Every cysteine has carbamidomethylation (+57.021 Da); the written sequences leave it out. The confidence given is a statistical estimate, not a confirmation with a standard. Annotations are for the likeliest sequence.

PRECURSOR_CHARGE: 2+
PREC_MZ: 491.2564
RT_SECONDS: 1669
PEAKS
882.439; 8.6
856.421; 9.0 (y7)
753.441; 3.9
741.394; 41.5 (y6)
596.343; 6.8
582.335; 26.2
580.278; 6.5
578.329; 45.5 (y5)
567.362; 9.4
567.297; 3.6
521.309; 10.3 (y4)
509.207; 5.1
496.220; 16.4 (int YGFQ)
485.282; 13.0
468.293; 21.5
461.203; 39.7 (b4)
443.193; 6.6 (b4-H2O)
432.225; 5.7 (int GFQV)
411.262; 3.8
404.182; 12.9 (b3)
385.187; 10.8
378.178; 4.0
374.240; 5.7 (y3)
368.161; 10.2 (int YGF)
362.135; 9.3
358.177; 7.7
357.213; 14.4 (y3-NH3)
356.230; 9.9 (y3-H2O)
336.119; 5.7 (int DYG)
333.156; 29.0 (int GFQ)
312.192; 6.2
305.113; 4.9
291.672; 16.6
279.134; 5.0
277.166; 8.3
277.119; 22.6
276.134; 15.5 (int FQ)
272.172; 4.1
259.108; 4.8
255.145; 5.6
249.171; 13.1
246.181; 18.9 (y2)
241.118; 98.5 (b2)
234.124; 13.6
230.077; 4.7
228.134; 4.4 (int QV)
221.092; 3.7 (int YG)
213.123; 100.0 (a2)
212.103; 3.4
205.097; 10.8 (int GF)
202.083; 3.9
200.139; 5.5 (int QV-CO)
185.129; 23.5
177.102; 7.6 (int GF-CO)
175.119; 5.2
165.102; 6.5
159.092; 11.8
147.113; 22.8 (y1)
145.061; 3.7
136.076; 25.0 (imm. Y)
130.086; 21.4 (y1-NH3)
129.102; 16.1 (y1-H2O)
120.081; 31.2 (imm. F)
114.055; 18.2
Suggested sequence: [+26.0157]-VDYGFQVK
Confidence: very likely
Runners-up: none
Calculated monoisotopic mass: 980.4967 Da
Error: +1.5 ppm
Bonds covered: 7 of 7
Measured neutral mass: 980.498 Da

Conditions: Proteins were proteolysed with trypsin. Instrument used: Q Exactive.